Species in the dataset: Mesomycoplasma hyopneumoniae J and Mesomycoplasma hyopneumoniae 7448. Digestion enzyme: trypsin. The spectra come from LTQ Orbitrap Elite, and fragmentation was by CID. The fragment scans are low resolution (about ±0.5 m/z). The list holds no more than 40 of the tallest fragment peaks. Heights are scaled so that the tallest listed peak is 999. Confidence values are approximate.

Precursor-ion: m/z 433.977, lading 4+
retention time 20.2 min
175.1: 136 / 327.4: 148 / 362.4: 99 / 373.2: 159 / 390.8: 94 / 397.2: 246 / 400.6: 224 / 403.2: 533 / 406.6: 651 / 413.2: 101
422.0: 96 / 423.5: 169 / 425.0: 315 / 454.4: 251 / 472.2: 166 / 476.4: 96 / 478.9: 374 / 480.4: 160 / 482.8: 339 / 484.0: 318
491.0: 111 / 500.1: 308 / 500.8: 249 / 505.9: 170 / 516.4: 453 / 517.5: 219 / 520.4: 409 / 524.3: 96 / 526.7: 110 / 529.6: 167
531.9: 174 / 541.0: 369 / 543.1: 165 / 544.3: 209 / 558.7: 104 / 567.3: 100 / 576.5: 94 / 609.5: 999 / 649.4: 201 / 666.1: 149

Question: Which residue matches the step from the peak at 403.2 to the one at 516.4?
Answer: A residue mass of 113.1, that of leucine or isoleucine (L/I), matches the observed gap of 113.2.

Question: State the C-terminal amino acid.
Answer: The residue is arginine (R).

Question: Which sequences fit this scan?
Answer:
1. RSEFEKMTAHLIDR [high]

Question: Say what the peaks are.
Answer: y1 = 175.1, y5^2 = 327.4, b3 = 373.2, y3 = 403.2, b10^3 = 406.6, y7^2 = 413.2, y8^2 = 478.9, y4 = 516.4, b4 = 520.4, b9^2 = 541.0, y9^2 = 543.1, b10^2 = 609.5, b5 = 649.4, b11^2 = 666.1

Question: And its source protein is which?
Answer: Chaperone protein DnaK (dnaK, Q4AAR4, Mesomycoplasma hyopneumoniae), residues 274 to 287.

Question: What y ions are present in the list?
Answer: y1, y3, y4, y5, y7, y8 and y9.

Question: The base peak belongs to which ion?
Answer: Ion: b10^2. m/z: 609.5. Corresponds to the first 10 residues (RSEFEKMTAH), charge 2+.